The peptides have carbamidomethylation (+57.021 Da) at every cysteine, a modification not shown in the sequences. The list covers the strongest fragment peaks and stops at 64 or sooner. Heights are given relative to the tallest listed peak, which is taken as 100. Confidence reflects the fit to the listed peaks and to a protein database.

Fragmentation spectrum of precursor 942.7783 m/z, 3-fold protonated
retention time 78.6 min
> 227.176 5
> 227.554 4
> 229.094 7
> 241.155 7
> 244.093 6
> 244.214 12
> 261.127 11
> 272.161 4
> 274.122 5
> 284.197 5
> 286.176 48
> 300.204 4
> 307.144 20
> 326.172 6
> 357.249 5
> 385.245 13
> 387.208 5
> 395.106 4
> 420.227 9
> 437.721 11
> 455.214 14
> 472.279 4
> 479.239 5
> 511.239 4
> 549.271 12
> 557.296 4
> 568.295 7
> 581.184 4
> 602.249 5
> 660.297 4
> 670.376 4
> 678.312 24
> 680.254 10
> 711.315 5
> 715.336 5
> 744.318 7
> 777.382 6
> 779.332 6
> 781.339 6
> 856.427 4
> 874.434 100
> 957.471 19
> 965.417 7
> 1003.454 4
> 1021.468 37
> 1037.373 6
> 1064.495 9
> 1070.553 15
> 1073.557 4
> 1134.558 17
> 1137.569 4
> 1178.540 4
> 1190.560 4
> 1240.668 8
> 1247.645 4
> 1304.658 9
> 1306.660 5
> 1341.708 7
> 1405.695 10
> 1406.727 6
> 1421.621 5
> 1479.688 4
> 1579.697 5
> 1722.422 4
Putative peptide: TALVSCM[Oxidation]WVNNETGLIM[Oxidation]PVEELCK
P(correct): 99%
Matched intensity: 81% | Cleavages seen: 17 of 23 | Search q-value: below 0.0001 | From protein: cysteine desulfurase (EHI_136380, A0A8U0WPM8) | Protein positions: 147-170 | Species: Entamoeba histolytica | Neutral mass: 2825.313 Da | Residues the ladder does not order: T1-L3, C6-W8, N11-E12, C23-K24
Matched peaks: 874.434 y7, 286.176 b3, 1021.468 y8, 678.312 y5, 307.144 y2, 957.471 y8-CH4SO, 1134.558 y9, 1070.553 y9-CH4SO, 455.214 internal PVEE, 385.245 b4, 549.271 y4, 261.127 internal IM[Oxidation], 437.721 y7^2, 1405.695 y12, 420.227 y3, 1304.658 y11, 1064.495 b9, 1240.668 y11-CH4SO, 229.094 internal NN, 965.417 b8, 568.295 internal PVEEL, 1341.708 y12-CH4SO, 777.382 y6, 244.093 internal NE, 326.172 internal PVE, 274.122 internal LC, 1421.621 b12, 479.239 y8-CH4SO^2, 357.249 a4, 227.176 internal LI, 1579.697 b14, 284.197 internal ALV, 660.297 y5-H2O, 1178.540 b10, 272.161 internal TGL, 511.239 y8^2, 395.106 internal SCM[Oxidation], 1003.454 y8-H2O, 856.427 y7-H2O, 1247.645 y10, 581.184 internal SCM[Oxidation]W, 472.279 b5

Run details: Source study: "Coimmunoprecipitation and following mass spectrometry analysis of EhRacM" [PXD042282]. Species sampled: Entamoeba histolytica HM-1:IMSS. Sample conditions: strain: HM-1:IMSS; material: trophozoites; genotype: HA-EhRacM overexpression; treatment: DSP crosslinking; medium: BIS medium; extract: anti-HA co-immunoprecipitation eluate. Cleavage enzyme: trypsin. Measurements were performed with Orbitrap Fusion Lumos as the instrument.